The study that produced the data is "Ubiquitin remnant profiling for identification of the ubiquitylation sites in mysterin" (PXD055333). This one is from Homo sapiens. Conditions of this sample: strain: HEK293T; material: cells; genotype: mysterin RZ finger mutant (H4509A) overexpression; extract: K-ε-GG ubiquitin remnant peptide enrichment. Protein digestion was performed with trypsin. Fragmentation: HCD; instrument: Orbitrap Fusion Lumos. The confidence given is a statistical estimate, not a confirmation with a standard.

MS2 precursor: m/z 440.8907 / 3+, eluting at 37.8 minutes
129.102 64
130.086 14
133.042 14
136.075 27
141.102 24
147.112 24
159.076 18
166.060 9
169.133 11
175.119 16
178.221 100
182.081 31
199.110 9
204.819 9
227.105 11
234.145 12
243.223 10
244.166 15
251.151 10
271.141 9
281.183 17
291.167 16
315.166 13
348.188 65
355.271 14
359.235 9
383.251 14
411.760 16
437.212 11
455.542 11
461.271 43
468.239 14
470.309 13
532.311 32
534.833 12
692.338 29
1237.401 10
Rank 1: TGEK[+114.0429]VC[+57.0215]ALGGSK
Match probability: 99%
Modifications: a diglycine remnant of ubiquitin on K4 and carbamidomethylation on C6; Monoisotopic mass: 1319.6503 Da; Error: -0.1 ppm; Explained intensity: 44%; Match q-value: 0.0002; Protein match: WD repeat-containing protein 1 (WDR1, O75083); Measured neutral mass: 1319.650 Da
Peaks accounted for:
147.112 → y_1+
234.145 → y_2+
291.167 → y_3+
348.188 → y_4+
461.271 → y_5+
532.311 → y_6+
692.338 → y_7+
159.076 → b_2+
315.166 → b_5++
129.102 → y_1-H2O+
130.086 → y_1-NH3+
133.042 → imm C(cam)